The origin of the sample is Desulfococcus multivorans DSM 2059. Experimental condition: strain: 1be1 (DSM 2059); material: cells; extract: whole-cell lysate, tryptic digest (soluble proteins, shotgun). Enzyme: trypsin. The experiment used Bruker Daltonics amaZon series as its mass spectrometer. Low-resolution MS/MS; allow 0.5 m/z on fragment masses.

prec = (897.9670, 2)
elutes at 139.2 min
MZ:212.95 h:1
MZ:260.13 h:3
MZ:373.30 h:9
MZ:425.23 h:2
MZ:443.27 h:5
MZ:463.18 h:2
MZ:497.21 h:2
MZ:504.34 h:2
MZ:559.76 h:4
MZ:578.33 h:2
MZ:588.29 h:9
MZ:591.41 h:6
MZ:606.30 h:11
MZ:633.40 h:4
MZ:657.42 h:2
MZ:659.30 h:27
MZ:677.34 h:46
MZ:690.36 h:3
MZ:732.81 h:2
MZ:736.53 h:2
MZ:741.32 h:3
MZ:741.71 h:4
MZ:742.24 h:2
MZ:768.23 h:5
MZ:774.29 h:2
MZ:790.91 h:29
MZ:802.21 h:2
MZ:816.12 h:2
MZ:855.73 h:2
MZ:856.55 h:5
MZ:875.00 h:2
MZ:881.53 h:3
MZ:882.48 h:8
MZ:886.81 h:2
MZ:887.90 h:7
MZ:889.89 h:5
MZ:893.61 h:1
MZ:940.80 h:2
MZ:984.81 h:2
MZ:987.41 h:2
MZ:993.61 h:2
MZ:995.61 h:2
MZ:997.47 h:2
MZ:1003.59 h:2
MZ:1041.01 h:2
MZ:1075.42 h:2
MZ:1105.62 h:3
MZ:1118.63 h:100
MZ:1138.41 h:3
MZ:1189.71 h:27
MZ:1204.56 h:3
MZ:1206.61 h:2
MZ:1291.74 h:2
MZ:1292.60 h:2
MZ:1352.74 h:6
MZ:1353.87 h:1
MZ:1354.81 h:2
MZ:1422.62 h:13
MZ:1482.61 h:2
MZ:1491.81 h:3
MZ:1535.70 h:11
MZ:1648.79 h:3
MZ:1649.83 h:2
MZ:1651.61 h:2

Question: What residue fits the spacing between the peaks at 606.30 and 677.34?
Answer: The observed gap, 71.04, agrees with the residue mass of alanine (A), 71.04.

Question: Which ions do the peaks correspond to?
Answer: y2+ (260.13), y3+ (373.30), y4+ (504.34), y5+ (591.41), y6+ (690.36), y10+ (1118.63), y10++ (559.76), y11+ (1189.71), y12+ (1352.74), y13++ (741.32), y14++ (790.91), b4+ (443.27), b5+ (606.30), b6+ (677.34), b10+ (1105.62), b11+ (1204.56), b13+ (1422.62), b14+ (1535.70), b15+ (1648.79), b4-H2O+ (425.23), b5-H2O+ (588.29), b6-H2O+ (659.30), y12+ 13C (1353.87), b15+ 13C (1649.83)

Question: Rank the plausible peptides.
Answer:
1. TIVEYAPDSEVSMILK - 99%

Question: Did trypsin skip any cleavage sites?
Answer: The peptide contains none.

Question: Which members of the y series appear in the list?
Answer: y2, y3, y4, y5, y6, y10, y11, y12, y13 and y14.

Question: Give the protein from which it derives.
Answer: Cobyrinic acid ac-diamide synthase (dsmv_1348, S7U1Z0), residues 265 to 280.

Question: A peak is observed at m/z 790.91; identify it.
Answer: m/z 790.91 is identified as y14++, representing the last 14 residues (VEYAPDSEVSMILK), charge 2+.